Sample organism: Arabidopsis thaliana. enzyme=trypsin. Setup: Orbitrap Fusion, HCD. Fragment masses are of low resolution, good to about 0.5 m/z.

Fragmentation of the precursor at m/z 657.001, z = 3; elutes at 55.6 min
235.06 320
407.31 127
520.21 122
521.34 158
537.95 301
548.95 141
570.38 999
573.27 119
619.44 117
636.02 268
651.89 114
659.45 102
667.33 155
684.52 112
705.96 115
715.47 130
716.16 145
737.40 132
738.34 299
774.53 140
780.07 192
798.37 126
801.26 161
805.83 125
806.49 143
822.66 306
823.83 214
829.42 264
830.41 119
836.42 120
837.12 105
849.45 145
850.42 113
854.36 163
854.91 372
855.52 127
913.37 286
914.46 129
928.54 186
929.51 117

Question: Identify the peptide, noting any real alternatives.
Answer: GGFPHYGIVKDDYLM[Oxidation]IK (0.99)

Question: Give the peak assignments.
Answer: 407.31 [y3] | 520.21 [y4] | 798.37 [y6] | 913.37 [y7] | 521.34 [y8²⁺] | 737.40 [y12²⁺] | 805.83 [y13²⁺] | 537.95 [y13³⁺] | 854.91 [y14²⁺] | 659.45 [b6] | 829.42 [b8] | 928.54 [b9] | 716.16 [b7 or b13-H2O²⁺] | 830.41 [b8+i] | 914.46 [y7+i] | 929.51 [b9+i]

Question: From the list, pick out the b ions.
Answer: b6, b8 and b9.

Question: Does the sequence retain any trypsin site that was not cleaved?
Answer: Total missed: 1 (after K10).

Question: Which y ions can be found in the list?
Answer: y3, y4, y6, y7, y8, y12, y13 and y14.

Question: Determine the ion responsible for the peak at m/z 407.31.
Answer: m/z 407.31 is labelled y3, which refers to the last 3 residues (MIK), charge 1+.